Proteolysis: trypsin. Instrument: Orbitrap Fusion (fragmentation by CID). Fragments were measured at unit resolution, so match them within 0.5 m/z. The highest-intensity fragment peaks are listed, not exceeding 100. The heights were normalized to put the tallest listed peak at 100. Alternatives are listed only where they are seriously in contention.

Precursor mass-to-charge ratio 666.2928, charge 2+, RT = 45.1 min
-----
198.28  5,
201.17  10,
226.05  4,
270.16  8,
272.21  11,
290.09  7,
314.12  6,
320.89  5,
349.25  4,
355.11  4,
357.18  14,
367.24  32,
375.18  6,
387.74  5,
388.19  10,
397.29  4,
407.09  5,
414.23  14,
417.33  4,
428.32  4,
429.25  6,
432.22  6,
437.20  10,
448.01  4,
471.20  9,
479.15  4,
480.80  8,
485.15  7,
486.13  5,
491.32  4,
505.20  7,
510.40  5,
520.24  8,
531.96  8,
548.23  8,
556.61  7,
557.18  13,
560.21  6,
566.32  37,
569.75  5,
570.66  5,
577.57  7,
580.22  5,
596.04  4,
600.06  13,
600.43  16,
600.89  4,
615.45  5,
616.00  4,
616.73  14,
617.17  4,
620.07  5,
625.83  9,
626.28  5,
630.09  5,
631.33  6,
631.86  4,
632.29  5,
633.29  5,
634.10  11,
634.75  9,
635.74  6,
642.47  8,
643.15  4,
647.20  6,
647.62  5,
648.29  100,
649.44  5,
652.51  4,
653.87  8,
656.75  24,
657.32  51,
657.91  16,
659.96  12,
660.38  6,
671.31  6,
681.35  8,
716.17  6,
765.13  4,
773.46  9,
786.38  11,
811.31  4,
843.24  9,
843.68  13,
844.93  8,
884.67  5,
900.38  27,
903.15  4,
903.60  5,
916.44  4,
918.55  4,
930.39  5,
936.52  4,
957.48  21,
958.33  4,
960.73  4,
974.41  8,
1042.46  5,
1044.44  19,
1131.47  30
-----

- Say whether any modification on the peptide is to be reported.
  None to report.

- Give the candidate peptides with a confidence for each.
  {"VTSSGGGDAYFDR": "99%"}

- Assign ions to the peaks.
  201.17: b2+ | 270.16: b3-H2O+ | 272.21: y2-H2O+ | 290.09: y2+ | 357.18: b4-H2O+ | 375.18: b4+ | 414.23: b5-H2O+ | 432.22: b5+ | 437.20: y3+ | 471.20: b6-H2O+ | 566.32: y11++ | 600.43: y4+ | 616.73: y12++ | 657.32: precursor-H2O++ | 671.31: y5+ | 786.38: y6+ | 843.24: y7+ | 900.38: y8+ | 957.48: y9+ | 958.33: y9+ 13C | 1042.46: b11+ | 1044.44: y10+ | 1131.47: y11+

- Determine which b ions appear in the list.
  b2, b4, b5 and b11.

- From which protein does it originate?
  Non-structural maintenance of chromosomes element 4 (AB1Y20_004193, A0AB34J9S5), residues 220 to 232.

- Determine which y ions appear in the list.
  y2, y3, y4, y5, y6, y7, y8, y9, y10, y11 and y12.